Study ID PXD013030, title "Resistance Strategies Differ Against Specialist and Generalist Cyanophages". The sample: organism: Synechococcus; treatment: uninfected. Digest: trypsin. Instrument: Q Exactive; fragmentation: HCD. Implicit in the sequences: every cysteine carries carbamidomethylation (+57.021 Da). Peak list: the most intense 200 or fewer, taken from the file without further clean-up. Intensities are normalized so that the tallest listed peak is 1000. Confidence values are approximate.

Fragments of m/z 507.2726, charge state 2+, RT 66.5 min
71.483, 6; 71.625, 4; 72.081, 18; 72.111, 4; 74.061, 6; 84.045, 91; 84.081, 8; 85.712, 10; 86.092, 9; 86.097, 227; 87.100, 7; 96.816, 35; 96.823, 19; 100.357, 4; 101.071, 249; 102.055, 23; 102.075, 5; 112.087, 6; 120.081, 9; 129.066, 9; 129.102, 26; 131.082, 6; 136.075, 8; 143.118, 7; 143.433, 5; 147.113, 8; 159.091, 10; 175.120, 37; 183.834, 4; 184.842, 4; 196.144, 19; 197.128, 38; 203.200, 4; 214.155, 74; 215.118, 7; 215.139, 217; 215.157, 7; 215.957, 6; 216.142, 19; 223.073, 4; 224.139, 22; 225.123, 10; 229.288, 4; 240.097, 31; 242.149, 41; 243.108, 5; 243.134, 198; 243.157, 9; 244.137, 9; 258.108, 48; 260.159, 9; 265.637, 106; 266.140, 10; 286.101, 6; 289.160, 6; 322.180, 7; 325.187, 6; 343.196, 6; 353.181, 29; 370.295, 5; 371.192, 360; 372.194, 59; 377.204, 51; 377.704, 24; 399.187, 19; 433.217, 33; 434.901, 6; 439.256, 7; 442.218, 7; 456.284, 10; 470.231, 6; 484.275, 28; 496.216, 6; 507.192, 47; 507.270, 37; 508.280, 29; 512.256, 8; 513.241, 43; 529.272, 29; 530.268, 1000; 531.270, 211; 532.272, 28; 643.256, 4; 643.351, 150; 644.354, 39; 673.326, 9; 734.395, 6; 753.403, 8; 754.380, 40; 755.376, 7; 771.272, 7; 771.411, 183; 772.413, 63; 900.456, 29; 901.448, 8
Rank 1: LEQLPGSNR
Confidence: 0.99
PTMs: none | Theoretical neutral mass: 1012.5302 Da | Precursor mass error: +0.5 ppm | Backbone bonds with an ion: 7 of 8 | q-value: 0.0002 | Observed mass: 1012.531 Da | Order not fixed by the main ion series: G6-S7
Explained peaks:
mz,ion
84.045,imm(E-18)
86.097,imm(L/I)
87.100,imm(L/I) iso1
101.071,imm(Q)
102.055,imm(E)
102.075,imm(Q) iso1
112.087,imm(R-17)
175.120,y(1)
214.155,internal-QL-28
215.139,a(2)
215.157,internal-QL-28 iso1
216.142,a(2) iso1
225.123,b(2)-18
240.097,internal-EQ-18
242.149,internal-QL
243.134,b(2)
244.137,b(2) iso1
258.108,internal-EQ
265.637,y(5)^2
266.140,y(5)^2 iso1
289.160,y(2)
322.180,y(6)^2
343.196,a(3)
353.181,b(3)-18
371.192,b(3)
372.194,b(3) iso1
377.204,y(7)-18^2
377.704,y(7)-18^2 iso1
433.217,y(4)
442.218,y(8)-17^2
456.284,a(4)
484.275,b(4)
507.270,precursor^2
512.256,y(5)-18
513.241,y(5)-17
530.268,y(5)
531.270,y(5) iso1
532.272,y(5) iso2
643.351,y(6)
644.354,y(6) iso1
753.403,y(7)-18
754.380,y(7)-17
755.376,y(7)-17 iso1
771.411,y(7)
772.413,y(7) iso1
900.456,y(8)